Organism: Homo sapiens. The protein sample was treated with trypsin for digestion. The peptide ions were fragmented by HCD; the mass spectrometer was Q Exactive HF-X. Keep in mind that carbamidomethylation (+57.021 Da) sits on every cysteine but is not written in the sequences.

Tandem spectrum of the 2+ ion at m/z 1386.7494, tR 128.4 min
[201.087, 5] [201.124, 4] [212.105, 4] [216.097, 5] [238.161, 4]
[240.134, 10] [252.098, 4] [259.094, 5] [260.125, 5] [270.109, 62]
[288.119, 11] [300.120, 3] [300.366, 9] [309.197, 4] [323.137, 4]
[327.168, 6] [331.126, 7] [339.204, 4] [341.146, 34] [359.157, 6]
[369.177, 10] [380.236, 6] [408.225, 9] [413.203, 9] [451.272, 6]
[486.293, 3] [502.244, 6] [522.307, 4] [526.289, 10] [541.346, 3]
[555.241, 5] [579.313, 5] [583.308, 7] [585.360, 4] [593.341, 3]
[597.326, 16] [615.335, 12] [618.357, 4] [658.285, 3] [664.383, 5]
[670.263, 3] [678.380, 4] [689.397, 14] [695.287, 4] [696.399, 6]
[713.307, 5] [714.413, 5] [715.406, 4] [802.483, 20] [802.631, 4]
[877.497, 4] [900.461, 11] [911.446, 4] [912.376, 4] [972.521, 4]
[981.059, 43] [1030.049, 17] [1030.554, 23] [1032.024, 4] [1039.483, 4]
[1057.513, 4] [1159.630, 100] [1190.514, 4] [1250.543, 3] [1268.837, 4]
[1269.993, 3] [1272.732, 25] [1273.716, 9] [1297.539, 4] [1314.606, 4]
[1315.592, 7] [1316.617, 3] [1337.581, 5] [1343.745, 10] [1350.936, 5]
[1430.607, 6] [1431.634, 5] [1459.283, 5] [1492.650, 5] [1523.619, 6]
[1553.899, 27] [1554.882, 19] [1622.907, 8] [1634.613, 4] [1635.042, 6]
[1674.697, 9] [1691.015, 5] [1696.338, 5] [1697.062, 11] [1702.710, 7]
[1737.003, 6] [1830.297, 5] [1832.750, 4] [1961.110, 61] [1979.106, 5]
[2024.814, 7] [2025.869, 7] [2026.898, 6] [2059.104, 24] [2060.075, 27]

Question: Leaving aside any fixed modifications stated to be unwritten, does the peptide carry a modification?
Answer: Yes, namely phosphorylation on S12 and a heavy SILAC label on R30.

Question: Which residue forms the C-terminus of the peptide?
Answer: Arginine [R].

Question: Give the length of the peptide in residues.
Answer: 30 residues in total.

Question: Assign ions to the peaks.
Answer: y2+ 238.161 | y3+ 309.197 | y4+ 380.236 | y5+ 451.272 | y6+ 522.307 | y7+ 593.341 | y8+ 664.383 | y11+ 877.497 | y14+ 1159.630 | y15+ 1272.732 | y16+ 1343.745 | y18+ 1553.899 | y23+ 2059.104 | y23++ 1030.049 | b6+ 615.335 | b7+ 714.413 | y19-H3PO4+ 1622.907 | y22-H2O++ 972.521 | y23-H3PO4+ 1961.110 | y23-H3PO4++ 981.059 | b3-H2O+ 300.120 | b4-H2O+ 413.203 | b5-H2O+ 526.289 | b6-H2O+ 597.326 | b7-H2O+ 696.399 | internal-SL 201.124 | internal-PN 212.105 | internal-PGAL 339.204 | y23++ isotope 1030.554

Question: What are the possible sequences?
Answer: ETSLLAVPGALS(ph)PLAIPNAAAAAAAAAAGR(+6) (confidence 0.99)

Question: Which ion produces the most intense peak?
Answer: The ion observed at m/z 1159.630 is y14+. It represents the last 14 residues (PNAAAAAAAAAAGR), charge 1+.

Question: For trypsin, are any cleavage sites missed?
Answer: The peptide contains none.